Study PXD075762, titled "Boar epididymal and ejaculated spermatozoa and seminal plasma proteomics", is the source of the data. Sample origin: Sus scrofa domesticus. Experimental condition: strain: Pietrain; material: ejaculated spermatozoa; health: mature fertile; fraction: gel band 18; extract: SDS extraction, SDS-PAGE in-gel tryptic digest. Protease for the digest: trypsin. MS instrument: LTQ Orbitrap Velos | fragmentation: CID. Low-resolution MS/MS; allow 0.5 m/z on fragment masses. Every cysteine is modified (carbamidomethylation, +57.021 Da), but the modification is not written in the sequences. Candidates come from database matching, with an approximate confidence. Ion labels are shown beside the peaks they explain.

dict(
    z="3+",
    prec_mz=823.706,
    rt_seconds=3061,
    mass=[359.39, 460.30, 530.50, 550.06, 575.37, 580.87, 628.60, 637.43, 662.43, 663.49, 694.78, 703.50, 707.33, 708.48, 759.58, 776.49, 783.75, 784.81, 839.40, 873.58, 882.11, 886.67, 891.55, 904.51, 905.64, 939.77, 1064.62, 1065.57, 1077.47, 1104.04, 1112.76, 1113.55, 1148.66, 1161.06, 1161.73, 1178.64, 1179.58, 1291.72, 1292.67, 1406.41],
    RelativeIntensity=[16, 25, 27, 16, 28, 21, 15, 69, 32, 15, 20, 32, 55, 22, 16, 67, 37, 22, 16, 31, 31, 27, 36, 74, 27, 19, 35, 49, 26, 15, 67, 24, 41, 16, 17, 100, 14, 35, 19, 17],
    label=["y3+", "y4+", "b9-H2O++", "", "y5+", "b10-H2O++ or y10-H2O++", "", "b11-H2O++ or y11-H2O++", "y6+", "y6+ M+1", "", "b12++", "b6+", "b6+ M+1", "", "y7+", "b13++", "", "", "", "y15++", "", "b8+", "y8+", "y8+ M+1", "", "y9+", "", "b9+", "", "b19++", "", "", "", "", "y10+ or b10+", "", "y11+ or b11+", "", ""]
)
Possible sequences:
1. RGM[Oxidation]GAW[Dioxidation]PSWTLNCQNSDTLAR | 0.85
2. none of these | 0.15
Mods: oxidation on M3 and dioxidation on W6; Molecular formula: C102H157N33O35S2; Calculated monoisotopic mass: 2468.0961 Da; Intensity explained: 69%; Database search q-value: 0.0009; Protein's organism: Sus scrofa; Stretches of unproven order: R1-W6, P7-S8, T10-N12, A20-R21